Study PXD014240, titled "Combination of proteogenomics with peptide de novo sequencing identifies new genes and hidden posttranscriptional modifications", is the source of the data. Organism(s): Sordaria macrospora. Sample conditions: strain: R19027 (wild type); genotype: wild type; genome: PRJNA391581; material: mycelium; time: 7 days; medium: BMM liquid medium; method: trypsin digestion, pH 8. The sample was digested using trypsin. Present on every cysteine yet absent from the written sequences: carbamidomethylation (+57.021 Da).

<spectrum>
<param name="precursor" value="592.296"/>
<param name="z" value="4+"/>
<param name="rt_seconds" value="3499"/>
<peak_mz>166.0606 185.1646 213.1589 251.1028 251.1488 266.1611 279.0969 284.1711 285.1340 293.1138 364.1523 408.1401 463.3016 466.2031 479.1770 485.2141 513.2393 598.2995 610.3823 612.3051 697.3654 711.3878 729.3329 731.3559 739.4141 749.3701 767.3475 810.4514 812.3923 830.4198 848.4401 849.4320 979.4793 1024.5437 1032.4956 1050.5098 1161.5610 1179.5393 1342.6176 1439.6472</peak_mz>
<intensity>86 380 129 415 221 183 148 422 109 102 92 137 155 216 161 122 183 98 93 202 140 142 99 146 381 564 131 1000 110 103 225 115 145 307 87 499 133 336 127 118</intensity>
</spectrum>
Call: VLIHFEAVDYEAMVHVNDHK, 0.99
Calculated mass: 2365.1525 Da
Matched intensity: 89%
Backbone bonds with an ion: 14 of 19
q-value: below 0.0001
Protein match: Glycoside hydrolase family 2 protein (SMACR_00262, A0A8S9A1G0)
Residues: 190-209
Species: Sordaria macrospora
Interpreted peaks:
m/z 810.4514: b7
m/z 749.3701: y6
m/z 1050.5098: y9
m/z 284.1711: y2
m/z 251.1028: internal DY-CO
m/z 739.4141: b6
m/z 185.1646: a2
m/z 1179.5393: y10
m/z 1024.5437: b9
m/z 848.4401: y7
m/z 251.1488: internal IH
m/z 466.2031: internal HVND
m/z 612.3051: y5
m/z 266.1611: y2-H2O
m/z 513.2393: y4
m/z 479.1770: internal DYEA
m/z 463.3016: b4
m/z 279.0969: internal DY
m/z 731.3559: y6-H2O
m/z 979.4793: y8
m/z 408.1401: internal DYE
m/z 1161.5610: y10-H2O
m/z 213.1589: b2
m/z 1342.6176: y11
m/z 485.2141: internal HFEA
m/z 1439.6472: y12-H2O
m/z 285.1340: internal HF
m/z 830.4198: y7-H2O
m/z 293.1138: internal YE
m/z 729.3329: y12(2+)
m/z 364.1523: internal YEA
m/z 1032.4956: y9-H2O